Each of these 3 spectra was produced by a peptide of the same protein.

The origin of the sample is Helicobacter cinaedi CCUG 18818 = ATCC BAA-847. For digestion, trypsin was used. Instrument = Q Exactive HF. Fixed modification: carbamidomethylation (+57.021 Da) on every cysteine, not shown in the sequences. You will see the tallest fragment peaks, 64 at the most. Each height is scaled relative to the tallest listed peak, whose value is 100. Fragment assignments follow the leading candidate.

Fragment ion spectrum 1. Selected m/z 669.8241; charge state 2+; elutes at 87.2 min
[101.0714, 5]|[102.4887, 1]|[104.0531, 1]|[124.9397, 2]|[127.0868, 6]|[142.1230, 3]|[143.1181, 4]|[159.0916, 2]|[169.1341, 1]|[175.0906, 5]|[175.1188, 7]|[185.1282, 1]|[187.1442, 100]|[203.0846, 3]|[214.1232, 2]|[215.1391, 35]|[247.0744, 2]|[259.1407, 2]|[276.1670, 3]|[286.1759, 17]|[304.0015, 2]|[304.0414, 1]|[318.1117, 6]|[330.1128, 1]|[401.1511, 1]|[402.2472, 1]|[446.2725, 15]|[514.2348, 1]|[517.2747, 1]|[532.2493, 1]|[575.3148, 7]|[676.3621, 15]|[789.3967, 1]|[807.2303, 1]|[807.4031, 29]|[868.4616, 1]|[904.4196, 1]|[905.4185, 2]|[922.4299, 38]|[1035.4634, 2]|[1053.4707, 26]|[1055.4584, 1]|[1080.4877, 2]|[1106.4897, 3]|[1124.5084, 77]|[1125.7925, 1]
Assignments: 175.1188 [y1 +R], 276.1670 [y2 +T], 446.2725 [y4 +GL], 575.3148 [y5 +E], 676.3621 [y6 +T], 807.4031 [y7 +M], 922.4299 [y8 +D], 1053.4707 [y9 +M], 1124.5084 [y10 +A], 215.1391 [b2 +TI], 286.1759 [b3 +A], 532.2493 [b5 +MD], 259.1407 [y2-17], 789.3967 [y7-18], 904.4196 [y8-18], 1035.4634 [y9-18], 1106.4897 [y10-18], 514.2348 [b5-18], 187.1442 [a2], 175.0906 [int AM-28], 185.1282 [int IA], 203.0846 [int AM], 247.0744 [int MD], 318.1117 [int AMD], 104.0531 [immonium M]
First choice: TIAMDMTEGLTR
Confidence in the match: almost certain, 99%

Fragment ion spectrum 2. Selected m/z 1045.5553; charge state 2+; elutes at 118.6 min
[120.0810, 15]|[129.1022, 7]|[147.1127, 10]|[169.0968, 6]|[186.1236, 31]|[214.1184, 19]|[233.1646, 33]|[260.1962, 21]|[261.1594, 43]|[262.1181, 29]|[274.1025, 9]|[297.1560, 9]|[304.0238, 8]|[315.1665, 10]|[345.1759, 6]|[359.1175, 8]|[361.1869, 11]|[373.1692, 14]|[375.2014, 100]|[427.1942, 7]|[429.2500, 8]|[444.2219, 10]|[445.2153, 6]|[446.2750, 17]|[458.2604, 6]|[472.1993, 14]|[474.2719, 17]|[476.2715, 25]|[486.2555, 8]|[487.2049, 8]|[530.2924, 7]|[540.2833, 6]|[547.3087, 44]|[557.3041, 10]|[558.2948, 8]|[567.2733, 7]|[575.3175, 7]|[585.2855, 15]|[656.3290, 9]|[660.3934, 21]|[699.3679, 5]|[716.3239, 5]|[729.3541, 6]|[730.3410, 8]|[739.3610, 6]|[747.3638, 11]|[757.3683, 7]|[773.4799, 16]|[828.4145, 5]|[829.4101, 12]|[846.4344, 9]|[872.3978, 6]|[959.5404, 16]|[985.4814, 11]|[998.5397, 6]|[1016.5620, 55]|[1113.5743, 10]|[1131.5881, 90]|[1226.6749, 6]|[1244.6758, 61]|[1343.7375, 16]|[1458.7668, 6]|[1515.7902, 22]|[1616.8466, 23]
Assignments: 147.1127 [y1 +K], 260.1962 [y2 +L], 476.2715 [y4 +TD], 547.3087 [y5 +A], 660.3934 [y6 +L], 773.4799 [y7 +L], 959.5404 [y9 +GE], 1016.5620 [y10 +G], 1244.6758 [y12 +ID], 1343.7375 [y13 +V], 1458.7668 [y14 +D], 1515.7902 [y15 +G], 1616.8466 [y16 +T], 261.1594 [b2 +IF], 375.2014 [b3 +N], 474.2719 [b4 +V], 575.3175 [b5 +T], 747.3638 [b7 +GD], 846.4344 [b8 +V], 129.1022 [y1-18], 458.2604 [y4-18], 1226.6749 [y12-18], 557.3041 [b5-18], 558.2948 [b5-17], 729.3541 [b7-18], 730.3410 [b7-17], 829.4101 [b8-17], 233.1646 [a2], 446.2750 [a4], 186.1236 [int NV-28], 214.1184 [int NV], 262.1181 [int FN], 274.1025 [int TGD], 297.1560 [int NVT-18], 315.1665 [int NVT], 359.1175 [int DGGE], 361.1869 [int FNV], 373.1692 [int VTGD], 120.0810 [immonium F]
First choice: IFNVTGDVIDGGELLATDLK
Confidence in the match: almost certain, 99%

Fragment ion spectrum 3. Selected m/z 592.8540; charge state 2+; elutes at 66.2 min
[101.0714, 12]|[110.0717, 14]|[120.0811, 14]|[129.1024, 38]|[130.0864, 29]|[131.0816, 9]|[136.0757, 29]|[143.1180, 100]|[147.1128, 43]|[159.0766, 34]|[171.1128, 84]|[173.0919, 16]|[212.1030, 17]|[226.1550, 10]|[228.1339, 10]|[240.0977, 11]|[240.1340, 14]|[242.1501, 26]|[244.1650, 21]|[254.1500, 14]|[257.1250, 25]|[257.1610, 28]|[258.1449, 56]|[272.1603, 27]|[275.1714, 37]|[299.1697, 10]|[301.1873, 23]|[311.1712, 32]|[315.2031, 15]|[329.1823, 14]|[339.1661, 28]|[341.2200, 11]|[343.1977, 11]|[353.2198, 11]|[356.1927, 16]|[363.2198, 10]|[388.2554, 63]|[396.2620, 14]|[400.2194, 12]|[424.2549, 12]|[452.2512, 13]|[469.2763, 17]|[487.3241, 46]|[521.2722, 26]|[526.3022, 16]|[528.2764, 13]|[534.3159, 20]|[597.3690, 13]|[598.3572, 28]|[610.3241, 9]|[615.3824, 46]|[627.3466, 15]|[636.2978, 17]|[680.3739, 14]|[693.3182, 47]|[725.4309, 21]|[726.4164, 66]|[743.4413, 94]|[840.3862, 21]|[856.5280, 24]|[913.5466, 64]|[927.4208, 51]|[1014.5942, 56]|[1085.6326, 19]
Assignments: 147.1128 [y1 +K], 275.1714 [y2 +Q], 388.2554 [y3 +L], 487.3241 [y4 +V], 615.3824 [y5 +Q], 743.4413 [y6 +Q], 856.5280 [y7 +I], 913.5466 [y8 +G], 1014.5942 [y9 +T], 1085.6326 [y10 +A], 171.1128 [b2 +VA], 272.1603 [b3 +T], 329.1823 [b4 +G], 129.1024 [y1-18], 130.0864 [y1-17], 257.1610 [y2-18], 258.1449 [y2-17], 598.3572 [y5-17], 726.4164 [y6-17], 534.3159 [y10-18(2+)], 254.1500 [b3-18], 311.1712 [b4-18], 424.2549 [b5-18], 680.3739 [b7-18], 143.1180 [a2], 244.1650 [a3], 301.1873 [a4], 131.0816 [int TG-28], 159.0766 [int TG], 173.0919 [int AT], 228.1339 [int QV], 242.1501 [int IQ], 257.1250 [int QQ], 299.1697 [int GIQ], 341.2200 [int QVL], 343.1977 [int ATGI], 356.1927 [int QQV], 400.2194 [int TGIQ], 469.2763 [int IQQV], 101.0714 [immonium Q]
First choice: VATGIQQVLQK
Confidence in the match: almost certain, 99%

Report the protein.
ATP synthase subunit beta (atpD, A0AAI8QH18).

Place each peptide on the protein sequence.
TIAMDMTEGLTR (56-67), IFNVTGDVIDGGELLATDLK (90-109), VATGIQQVLQK (360-370).

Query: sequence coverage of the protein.
43 of 466 residues; coverage 9%.